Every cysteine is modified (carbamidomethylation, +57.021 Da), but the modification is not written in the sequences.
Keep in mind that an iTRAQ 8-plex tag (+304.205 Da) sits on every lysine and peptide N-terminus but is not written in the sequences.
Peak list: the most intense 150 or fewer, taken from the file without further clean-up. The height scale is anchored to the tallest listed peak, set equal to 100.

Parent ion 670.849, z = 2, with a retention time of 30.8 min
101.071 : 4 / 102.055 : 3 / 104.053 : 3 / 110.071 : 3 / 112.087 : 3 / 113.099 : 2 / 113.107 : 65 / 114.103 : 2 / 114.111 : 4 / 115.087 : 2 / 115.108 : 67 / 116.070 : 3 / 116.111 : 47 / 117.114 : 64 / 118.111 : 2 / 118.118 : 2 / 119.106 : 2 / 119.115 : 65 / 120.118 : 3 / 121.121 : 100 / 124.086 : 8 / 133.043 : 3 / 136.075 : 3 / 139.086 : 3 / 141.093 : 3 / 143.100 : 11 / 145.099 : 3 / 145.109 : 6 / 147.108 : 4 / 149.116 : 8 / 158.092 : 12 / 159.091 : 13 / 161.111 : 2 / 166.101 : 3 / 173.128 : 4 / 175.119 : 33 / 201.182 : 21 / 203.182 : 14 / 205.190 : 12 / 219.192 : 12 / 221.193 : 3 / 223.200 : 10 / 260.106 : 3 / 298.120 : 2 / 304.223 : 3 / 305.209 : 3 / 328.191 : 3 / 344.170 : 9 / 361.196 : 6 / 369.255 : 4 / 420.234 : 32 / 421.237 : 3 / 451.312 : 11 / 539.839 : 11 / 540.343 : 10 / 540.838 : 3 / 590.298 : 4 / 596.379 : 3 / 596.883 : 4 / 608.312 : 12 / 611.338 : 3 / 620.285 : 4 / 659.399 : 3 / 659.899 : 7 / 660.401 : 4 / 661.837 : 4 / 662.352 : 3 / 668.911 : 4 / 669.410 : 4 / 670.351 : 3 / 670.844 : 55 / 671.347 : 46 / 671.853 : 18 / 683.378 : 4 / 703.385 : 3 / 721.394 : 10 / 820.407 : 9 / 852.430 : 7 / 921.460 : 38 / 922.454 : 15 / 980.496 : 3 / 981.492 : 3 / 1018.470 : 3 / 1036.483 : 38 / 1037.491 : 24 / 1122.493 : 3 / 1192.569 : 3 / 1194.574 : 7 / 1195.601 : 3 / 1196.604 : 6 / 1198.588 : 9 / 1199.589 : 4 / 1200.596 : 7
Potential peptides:
1) DTSIMQWR [almost certain]
PTMs: only the fixed ones
Formula: C51[13C]7H93N16[15N]O17S
Monoisotopic mass: 1339.6861 Da
Measured neutral mass: 1339.683 Da
Residues the ladder does not order: none
Peaks accounted for: y1 = 175.119 | y2 = 361.196 | y4 = 620.285 | y6 = 820.407 | y7 = 921.460 | b1 = 420.234 | b3 = 608.312 | b4 = 721.394 | b5 = 852.430 | b6 = 980.496 | y1-NH3 = 158.092 | y2-NH3 = 344.170 | b3-H2O = 590.298 | b4-H2O = 703.385 | precursor-H2O^2 = 661.837 | precursor^2 = 670.844 | Imm-Q = 101.071 | Imm-M = 104.053 | Imm-R-NH3 = 112.087 | Imm-W = 159.091 | tag ion = 305.209 | reporter = 113.107 | reporter = 114.103 | reporter = 114.111 | reporter = 115.108 | reporter = 116.111 | reporter = 117.114 | reporter = 118.111 | reporter = 118.118 | reporter = 119.106 | reporter = 119.115 | reporter = 120.118 | reporter = 121.121 | b1 isotope = 421.237 | precursor^2 isotope = 671.347 | precursor^2 2nd isotope = 671.853 | b6 isotope = 981.492

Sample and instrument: The protease used was trypsin. Data acquired on Q Exactive.